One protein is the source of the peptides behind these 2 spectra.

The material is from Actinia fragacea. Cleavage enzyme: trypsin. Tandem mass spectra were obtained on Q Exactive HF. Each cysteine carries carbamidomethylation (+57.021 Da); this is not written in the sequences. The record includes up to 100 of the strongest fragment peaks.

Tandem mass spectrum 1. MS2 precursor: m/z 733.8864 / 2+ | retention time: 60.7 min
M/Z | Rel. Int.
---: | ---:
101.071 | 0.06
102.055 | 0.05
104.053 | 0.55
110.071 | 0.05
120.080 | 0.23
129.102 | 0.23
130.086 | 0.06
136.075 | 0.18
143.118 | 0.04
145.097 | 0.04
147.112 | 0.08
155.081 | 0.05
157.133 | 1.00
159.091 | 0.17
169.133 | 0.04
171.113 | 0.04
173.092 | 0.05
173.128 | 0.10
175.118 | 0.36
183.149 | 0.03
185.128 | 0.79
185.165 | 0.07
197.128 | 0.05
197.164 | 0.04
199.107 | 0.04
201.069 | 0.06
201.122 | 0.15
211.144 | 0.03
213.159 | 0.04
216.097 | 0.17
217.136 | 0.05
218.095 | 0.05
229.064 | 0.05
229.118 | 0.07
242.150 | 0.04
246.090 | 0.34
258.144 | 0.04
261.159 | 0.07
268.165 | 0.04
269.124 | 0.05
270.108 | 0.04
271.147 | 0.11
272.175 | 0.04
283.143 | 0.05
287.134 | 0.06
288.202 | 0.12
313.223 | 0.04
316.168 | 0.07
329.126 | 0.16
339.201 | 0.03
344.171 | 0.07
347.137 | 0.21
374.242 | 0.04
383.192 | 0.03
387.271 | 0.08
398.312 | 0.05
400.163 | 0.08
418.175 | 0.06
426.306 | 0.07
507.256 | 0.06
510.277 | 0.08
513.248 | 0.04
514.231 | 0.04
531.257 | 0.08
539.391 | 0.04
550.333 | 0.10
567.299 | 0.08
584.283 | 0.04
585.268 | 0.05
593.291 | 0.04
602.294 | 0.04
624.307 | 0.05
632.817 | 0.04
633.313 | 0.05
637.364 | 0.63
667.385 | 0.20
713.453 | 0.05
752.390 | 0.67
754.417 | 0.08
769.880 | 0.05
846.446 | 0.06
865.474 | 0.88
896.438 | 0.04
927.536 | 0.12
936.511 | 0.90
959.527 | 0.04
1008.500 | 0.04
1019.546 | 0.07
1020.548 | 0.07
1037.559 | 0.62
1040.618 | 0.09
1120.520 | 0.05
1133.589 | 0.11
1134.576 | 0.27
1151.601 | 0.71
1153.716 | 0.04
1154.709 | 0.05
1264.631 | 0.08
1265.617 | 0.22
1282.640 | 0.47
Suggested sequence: AIMNTALDSYVIR (99%)
Fragment annotation: 157.133 -> a2 | 936.511 -> y8 | 865.474 -> y7 | 185.128 -> b2 | 1151.601 -> y10 | 752.390 -> y6 | 637.364 -> y5 | 1037.559 -> y9 | 104.053 -> immonium M | 1282.640 -> y11 | 175.118 -> y1 | 246.090 -> internal MN | 1134.576 -> y10-NH3 | 1265.617 -> y11-NH3 | 347.137 -> internal MNT | 136.075 -> immonium Y | 216.097 -> internal NT | 329.126 -> internal MNT-H2O | 201.122 -> internal LD-CO | 288.202 -> y2 | 1133.589 -> y10-H2O | 550.333 -> y4 | 510.277 -> y9-H2O++ | 567.299 -> y10-H2O++ | 531.257 -> b5 | 1264.631 -> y11-H2O | 387.271 -> y3 | 1020.548 -> y9-H2O isotope | 185.165 -> internal VI-CO | 229.118 -> internal LD | 1019.546 -> y9-H2O | 316.168 -> b3 | 418.175 -> internal MNTA | 287.134 -> internal NTA | 633.313 -> y11-NH3++ | 155.081 -> internal TA-H2O | 585.268 -> b6-NH3 | 269.124 -> internal NTA-H2O | 218.095 -> internal MN-CO | 173.092 -> internal TA | 514.231 -> b5-NH3 | 632.817 -> y11-H2O++ | 513.248 -> b5-H2O | 602.294 -> b6 | 584.283 -> b6-H2O | 213.159 -> internal VI | 145.097 -> internal TA-CO

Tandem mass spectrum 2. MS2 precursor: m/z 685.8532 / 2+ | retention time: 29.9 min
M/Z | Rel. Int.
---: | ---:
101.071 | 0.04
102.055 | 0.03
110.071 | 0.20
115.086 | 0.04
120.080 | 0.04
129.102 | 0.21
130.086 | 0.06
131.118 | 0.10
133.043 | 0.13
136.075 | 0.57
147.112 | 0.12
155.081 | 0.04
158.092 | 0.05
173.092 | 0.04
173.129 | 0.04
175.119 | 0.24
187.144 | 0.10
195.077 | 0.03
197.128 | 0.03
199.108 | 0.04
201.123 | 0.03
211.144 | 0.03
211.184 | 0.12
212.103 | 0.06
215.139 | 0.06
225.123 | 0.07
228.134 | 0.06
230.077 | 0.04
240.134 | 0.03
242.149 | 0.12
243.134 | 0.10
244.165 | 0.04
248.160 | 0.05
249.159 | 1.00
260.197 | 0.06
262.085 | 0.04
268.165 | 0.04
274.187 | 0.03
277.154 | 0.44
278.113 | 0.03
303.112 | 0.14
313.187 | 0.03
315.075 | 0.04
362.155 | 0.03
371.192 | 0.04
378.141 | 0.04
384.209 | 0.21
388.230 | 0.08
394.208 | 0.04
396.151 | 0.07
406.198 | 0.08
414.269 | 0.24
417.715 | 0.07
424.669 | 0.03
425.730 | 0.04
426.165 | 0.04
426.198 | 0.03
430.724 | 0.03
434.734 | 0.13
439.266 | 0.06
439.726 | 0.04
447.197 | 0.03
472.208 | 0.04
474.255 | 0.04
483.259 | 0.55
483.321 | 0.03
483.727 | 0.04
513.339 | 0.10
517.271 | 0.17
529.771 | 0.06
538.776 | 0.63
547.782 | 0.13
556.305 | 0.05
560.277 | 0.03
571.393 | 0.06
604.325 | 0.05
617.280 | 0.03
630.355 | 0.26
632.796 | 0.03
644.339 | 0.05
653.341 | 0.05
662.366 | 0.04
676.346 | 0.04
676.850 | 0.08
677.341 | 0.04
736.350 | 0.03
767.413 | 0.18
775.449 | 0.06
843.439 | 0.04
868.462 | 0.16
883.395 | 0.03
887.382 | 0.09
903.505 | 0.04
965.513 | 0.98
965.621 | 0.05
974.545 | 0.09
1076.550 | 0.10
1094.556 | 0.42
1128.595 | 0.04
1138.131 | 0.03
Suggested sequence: YIEPTHLENVR (90%)
Fragment annotation: 249.159 -> a2 | 965.513 -> y8 | 538.776 -> y9-H2O++ | 136.075 -> immonium Y | 483.259 -> y8++ | 277.154 -> b2 | 1094.556 -> y9 | 630.355 -> y5 | 175.119 -> y1 | 384.209 -> y6++ | 110.071 -> immonium H | 767.413 -> y6 | 517.271 -> y4 | 868.462 -> y7 | 434.734 -> y7++ | 547.782 -> y9++ | 1076.550 -> y9-H2O | 243.134 -> internal IE | 406.198 -> b3 | 676.850 -> parent-H2O++ | 388.230 -> y3 | 225.123 -> internal IE-H2O | 215.139 -> internal IE-CO | 158.092 -> y1-NH3 | 604.325 -> y10++ | 677.341 -> parent-NH3++ | 474.255 -> y8-H2O++ | 199.108 -> internal PT | 425.730 -> y7-H2O++ | 102.055 -> immonium E | 274.187 -> y2

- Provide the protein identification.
  Propionyl-CoA carboxylase alpha chain, mitochondrial (LOC116286391, A0A6P8GWY6, Actinia tenebrosa).

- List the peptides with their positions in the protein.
  YIEPTHLENVR (404-414), AIMNTALDSYVIR (448-460).

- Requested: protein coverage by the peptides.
  Sequence coverage is 3% (24 of 718 residues).